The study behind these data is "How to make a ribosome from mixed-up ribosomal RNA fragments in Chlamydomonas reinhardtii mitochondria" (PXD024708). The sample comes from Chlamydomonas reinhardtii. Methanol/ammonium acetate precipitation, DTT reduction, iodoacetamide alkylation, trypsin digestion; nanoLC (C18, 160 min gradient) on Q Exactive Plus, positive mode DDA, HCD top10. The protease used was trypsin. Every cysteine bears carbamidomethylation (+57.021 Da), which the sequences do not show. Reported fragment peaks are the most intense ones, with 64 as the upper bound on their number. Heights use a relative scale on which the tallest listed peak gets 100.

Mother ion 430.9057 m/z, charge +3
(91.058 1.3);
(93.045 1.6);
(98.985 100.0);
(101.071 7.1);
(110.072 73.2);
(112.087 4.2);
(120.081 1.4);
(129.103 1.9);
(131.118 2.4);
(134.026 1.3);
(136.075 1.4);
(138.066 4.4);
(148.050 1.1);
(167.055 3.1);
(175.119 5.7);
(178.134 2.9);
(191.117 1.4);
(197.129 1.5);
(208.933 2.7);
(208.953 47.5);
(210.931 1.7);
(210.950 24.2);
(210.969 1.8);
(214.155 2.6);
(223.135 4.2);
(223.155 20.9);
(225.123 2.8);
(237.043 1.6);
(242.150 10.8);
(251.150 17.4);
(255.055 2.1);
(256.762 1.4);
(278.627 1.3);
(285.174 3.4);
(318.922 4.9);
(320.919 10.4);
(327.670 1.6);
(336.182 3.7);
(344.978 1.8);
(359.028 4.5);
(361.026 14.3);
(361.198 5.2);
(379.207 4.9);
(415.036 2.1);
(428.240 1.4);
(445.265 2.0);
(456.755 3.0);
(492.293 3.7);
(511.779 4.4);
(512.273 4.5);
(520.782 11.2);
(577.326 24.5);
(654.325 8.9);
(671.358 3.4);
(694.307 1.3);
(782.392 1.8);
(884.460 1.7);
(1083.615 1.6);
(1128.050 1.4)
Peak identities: immonium Q (101.07), immonium H (110.07), immonium R-NH3 (112.09), y1+ (175.12), int(LQ-CO) (214.16), y3++ (223.14), a2+ (223.16), int(LQ) (242.15), b2+ (251.15), y5-NH3++ (327.67), y5++ (336.18), b3-H2O+ (361.20), b3+ (379.21), y3-NH3+ (428.24), y3+ (445.27), y7++ (456.76), b4+ (492.29), y8-H2O++ (511.78), y8-NH3++ (512.27), y8++ (520.78), y9++ (577.33), y5-NH3+ (654.33), y5+ (671.36), y6-NH3+ (782.39)
Top candidate: HLQLQPENRR (near certain)
Elemental formula: C54H91N21O16
Monoisotopic mass: 1289.6953 Da
Precursor error: +0.0 ppm
Share of listed intensity explained: 47%
Source protein: Uncharacterized protein (CHLRE_09g417100v5, A8J535)
Protein's organism: Chlamydomonas reinhardtii
Measured neutral mass: 1289.695 Da
Order not shown by the fragments: P6-E7, N8-R9